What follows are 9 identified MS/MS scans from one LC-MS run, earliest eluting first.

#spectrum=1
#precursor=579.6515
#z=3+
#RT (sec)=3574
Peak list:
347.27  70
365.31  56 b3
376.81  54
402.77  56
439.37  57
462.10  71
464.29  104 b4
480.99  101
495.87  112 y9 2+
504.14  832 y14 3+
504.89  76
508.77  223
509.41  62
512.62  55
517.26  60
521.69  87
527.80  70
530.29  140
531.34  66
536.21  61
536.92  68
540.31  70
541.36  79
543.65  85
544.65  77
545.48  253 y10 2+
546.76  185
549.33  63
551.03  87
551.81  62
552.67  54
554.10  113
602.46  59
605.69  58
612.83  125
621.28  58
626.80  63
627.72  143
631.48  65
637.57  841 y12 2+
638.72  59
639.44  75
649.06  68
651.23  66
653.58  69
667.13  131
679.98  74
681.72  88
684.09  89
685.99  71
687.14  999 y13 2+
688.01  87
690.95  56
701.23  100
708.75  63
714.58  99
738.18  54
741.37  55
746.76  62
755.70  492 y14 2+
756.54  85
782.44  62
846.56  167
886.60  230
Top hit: NLHVLAVGESTGDLRR (0.90)
Elemental formula: C73H125N25O24; Error: -0.1 ppm; Share of listed intensity explained: 44%

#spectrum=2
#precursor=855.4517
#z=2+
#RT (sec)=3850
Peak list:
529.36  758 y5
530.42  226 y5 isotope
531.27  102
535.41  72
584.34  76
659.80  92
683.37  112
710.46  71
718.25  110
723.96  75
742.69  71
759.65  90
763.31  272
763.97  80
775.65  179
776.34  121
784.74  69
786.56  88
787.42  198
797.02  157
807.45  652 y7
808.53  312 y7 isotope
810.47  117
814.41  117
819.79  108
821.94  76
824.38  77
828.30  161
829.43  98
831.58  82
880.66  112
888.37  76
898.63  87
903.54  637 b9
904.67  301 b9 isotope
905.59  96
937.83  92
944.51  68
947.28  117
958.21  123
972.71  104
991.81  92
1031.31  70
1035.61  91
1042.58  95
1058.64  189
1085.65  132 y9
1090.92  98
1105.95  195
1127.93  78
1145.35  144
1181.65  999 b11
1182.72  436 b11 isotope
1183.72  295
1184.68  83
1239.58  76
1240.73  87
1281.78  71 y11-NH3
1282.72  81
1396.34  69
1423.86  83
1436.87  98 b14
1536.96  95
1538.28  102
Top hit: VAVAAGRYDYDGVVVR (0.90)
Elemental formula: C76H120N22O23; Error: -0.5 ppm; Share of listed intensity explained: 44%; Source protein: Ribonuclease P protein component 3 (rnp3, A0A8T5D078)

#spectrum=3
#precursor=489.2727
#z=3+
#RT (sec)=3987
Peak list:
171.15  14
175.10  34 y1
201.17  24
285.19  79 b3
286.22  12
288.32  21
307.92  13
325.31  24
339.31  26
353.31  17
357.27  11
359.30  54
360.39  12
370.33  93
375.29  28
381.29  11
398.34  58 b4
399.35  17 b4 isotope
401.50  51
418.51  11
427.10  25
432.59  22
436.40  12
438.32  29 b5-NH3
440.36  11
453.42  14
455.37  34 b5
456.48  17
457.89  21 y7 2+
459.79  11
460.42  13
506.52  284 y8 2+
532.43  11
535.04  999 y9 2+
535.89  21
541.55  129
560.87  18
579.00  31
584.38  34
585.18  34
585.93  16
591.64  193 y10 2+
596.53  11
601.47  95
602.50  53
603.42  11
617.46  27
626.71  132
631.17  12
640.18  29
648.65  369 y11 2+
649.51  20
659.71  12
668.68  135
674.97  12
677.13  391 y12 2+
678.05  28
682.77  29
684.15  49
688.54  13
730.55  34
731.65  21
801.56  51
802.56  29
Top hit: IGNLGPWNPSRVR (0.99)
Elemental formula: C65H104N22O17; Error: +0.9 ppm; Share of listed intensity explained: 60%; Source protein: Large ribosomal subunit protein uL3 (rpl3, A0A6C0UVN8)

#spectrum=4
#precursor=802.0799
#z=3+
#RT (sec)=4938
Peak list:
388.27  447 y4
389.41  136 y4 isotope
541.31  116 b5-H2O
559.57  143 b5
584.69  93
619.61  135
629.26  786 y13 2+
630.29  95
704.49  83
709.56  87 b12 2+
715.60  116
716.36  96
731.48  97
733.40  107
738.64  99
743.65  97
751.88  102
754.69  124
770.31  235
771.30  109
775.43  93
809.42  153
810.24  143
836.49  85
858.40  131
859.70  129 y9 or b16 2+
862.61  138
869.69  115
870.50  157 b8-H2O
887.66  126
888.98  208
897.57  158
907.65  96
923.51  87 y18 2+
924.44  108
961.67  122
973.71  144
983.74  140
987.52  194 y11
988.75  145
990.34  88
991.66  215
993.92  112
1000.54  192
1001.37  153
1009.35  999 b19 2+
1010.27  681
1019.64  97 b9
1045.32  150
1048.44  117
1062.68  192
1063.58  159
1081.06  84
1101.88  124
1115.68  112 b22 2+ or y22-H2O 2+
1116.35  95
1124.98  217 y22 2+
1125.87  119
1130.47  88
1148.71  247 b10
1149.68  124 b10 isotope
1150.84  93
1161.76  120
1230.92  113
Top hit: RTATEIDTMEIRGAATIADAAAR (0.90)
Elemental formula: C98H170N32O36S; Error: +0.1 ppm; Share of listed intensity explained: 38%; Source protein: Ribose 1,5-bisphosphate isomerase (HVO_0966, D4GV73)

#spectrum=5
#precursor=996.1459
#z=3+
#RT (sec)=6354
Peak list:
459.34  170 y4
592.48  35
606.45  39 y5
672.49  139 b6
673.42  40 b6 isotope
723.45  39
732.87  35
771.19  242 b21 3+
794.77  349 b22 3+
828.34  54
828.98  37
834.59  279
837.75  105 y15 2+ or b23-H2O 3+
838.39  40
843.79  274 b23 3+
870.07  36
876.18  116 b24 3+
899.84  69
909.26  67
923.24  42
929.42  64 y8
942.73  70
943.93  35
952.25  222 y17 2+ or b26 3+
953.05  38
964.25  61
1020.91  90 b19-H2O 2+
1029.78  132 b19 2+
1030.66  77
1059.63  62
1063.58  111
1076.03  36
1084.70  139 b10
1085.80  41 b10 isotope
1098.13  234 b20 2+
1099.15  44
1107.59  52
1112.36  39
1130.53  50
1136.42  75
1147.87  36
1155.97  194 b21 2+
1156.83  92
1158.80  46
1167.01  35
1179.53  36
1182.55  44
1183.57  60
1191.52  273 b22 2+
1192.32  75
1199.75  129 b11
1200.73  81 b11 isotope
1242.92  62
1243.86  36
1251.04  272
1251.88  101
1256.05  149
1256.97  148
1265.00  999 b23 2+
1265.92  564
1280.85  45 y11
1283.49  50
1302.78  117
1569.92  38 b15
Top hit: LREGTDALLDDLGEAHHTLHDAFPVED (0.90)
Elemental formula: C129H196N36O46; Error: +1.8 ppm; Share of listed intensity explained: 55%

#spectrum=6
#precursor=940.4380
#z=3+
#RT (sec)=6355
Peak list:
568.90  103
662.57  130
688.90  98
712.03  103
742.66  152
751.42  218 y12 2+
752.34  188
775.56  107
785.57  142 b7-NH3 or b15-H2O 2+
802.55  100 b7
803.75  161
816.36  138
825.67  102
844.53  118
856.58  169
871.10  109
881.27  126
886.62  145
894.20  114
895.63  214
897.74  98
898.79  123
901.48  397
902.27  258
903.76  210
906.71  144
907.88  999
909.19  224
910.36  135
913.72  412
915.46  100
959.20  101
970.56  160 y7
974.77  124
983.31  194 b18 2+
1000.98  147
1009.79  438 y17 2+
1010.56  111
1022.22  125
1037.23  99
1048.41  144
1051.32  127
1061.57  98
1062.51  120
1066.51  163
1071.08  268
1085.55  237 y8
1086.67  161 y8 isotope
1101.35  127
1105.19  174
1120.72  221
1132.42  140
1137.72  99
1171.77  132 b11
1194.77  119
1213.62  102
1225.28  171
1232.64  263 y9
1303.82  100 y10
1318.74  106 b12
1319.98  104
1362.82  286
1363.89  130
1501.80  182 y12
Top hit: AKVFENLPNTGM(+15.99)PTAFDDFEEFQR (0.90)
Elemental formula: C126H183N31O41S; Error: +0.5 ppm; Share of listed intensity explained: 22%; Source protein: Glutamate--cysteine ligase (gshA, D4GZN2)

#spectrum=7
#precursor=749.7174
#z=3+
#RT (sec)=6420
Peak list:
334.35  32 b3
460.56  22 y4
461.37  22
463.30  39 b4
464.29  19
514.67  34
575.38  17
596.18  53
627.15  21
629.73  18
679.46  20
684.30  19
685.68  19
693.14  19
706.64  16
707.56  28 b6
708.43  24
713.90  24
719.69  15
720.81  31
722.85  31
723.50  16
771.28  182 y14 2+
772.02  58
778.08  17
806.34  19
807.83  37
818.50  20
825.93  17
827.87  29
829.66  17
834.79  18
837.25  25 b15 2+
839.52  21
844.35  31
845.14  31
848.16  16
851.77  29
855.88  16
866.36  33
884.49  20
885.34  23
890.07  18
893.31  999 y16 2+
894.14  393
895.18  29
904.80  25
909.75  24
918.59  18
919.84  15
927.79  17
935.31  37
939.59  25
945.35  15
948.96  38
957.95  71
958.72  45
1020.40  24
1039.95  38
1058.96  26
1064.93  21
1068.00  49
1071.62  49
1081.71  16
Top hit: LGYEPFPGTLNVRLDDDAVR (0.90)
Elemental formula: C100H155N27O32; Error: -1.2 ppm; Share of listed intensity explained: 42%; Source protein: Riboflavin kinase (ribK, A0A8T5BZM8)

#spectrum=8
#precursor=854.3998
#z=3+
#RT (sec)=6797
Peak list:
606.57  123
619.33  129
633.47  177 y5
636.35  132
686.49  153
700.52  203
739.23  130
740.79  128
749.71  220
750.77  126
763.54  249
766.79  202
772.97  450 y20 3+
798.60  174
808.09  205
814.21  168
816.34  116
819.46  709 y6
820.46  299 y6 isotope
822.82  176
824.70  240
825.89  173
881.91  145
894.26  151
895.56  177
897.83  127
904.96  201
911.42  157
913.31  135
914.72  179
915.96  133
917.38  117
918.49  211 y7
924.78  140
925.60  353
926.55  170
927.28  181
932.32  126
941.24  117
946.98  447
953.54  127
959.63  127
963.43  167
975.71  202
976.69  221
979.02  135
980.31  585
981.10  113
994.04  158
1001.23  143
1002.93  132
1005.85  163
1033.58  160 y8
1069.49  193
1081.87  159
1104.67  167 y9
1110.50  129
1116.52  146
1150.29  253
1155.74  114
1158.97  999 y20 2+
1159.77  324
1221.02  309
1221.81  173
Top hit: MNPNDTTLRDALDADVWETVER (0.90)
Elemental formula: C107H169N31O40S; Error: -3.4 ppm; Share of listed intensity explained: 24%

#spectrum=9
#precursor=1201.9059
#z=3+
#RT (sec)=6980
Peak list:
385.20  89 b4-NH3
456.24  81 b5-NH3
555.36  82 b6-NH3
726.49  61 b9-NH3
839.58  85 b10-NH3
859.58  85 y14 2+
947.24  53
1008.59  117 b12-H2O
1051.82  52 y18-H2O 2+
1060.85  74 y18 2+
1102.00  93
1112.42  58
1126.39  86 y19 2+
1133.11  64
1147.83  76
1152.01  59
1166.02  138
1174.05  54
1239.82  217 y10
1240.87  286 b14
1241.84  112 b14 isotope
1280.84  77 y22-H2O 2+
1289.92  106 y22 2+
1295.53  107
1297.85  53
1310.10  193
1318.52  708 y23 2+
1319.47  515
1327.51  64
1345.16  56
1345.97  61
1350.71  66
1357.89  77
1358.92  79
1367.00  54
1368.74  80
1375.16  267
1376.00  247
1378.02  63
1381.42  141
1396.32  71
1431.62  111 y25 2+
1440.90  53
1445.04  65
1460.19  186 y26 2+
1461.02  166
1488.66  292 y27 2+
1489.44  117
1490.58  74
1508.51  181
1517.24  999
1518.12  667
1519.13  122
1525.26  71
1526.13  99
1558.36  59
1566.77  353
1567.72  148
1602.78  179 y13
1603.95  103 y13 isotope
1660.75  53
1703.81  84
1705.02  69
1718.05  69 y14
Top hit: QASDAVGGGLLGVDLMETGDDYTVHEVNHTVEFK (0.90)
Elemental formula: C155H239N41O56S; Error: +3.4 ppm; Share of listed intensity explained: 35%; Source protein: Lysine biosynthesis protein LysX (lysX, A0A558G954)

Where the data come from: In terms of species, the sample is from Haloferax volcanii. The study maps the protein-protein interaction network of archaeal translation initiation factors and RNA polymerase subunits in Haloferax volcanii. N-terminally His6-tagged baits were overproduced in deletion or wild-type strains, affinity isolated under high salt, and co-isolated proteins identified by LC-MS/MS, with DHFR-overproducing and empty-vector strains as negative controls, in three biological replicates. Nickel-chelating Sepharose affinity eluates dialyzed, trypsin digested, C18 desalted; nanoLC on 50 cm C18 column, Orbitrap Velos Pro, data-dependent CID or HCD MS/MS; Proteome Discoverer SEQUEST search. Experimental condition: material: cytoplasmic extract, nickel affinity eluate; extract: His6-tag co-affinity isolation, tryptic digest. Proteolysis: trypsin. The fragmentation method was CID, and the measurements were made on LTQ Orbitrap Velos. Fragment m/z values are accurate only to about 0.5.